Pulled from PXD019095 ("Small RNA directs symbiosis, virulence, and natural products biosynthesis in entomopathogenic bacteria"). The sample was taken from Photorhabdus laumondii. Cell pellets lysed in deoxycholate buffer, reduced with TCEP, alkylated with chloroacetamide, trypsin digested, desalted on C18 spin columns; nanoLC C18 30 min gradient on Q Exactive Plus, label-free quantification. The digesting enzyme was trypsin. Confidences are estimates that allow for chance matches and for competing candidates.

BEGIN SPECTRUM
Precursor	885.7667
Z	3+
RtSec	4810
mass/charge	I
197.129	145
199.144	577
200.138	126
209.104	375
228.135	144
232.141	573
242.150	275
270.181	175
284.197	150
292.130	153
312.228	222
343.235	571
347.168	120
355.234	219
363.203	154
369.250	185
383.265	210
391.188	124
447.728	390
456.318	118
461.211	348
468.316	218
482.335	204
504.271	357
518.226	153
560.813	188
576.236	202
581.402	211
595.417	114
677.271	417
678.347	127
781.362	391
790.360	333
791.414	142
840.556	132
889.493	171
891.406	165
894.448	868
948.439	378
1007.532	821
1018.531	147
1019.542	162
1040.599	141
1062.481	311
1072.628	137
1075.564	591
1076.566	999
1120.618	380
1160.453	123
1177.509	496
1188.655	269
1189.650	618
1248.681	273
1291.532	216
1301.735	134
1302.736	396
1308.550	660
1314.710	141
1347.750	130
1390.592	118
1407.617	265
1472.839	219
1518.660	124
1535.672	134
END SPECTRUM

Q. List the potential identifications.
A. AHPDVFNLLLQVMDNGTLTDNN[+0.9840]GR (secure, 98%)

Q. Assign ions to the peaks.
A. int(NL-CO) = 200.138, b2 = 209.104, int(NL) = 228.135, y2 = 232.141, int(LQ) = 242.150, y3 = 347.168, int(LLQ) = 355.234, b7^2+ = 391.188, b8^2+ = 447.728, y4 = 461.211, int(LLLQ) = 468.316, b9^2+ = 504.271, b10^2+ = 560.813, y5 = 576.236, b7 = 781.362, b8 = 894.448, y9 = 948.439, b9 = 1007.532, y10 = 1062.481, b10 = 1120.618, y11 = 1177.509, b11 = 1248.681, y12-NH3 = 1291.532, y12 = 1308.550, b12 = 1347.750, y13-NH3 = 1390.592, y13 = 1407.617, y14-NH3 = 1518.660, y14 = 1535.672

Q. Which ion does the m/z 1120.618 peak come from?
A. m/z 1120.618, ion b10, the first 10 residues (AHPDVFNLLL), charge 1+.

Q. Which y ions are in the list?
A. y2, y3, y4, y5, y9, y10, y11, y12, y13 and y14.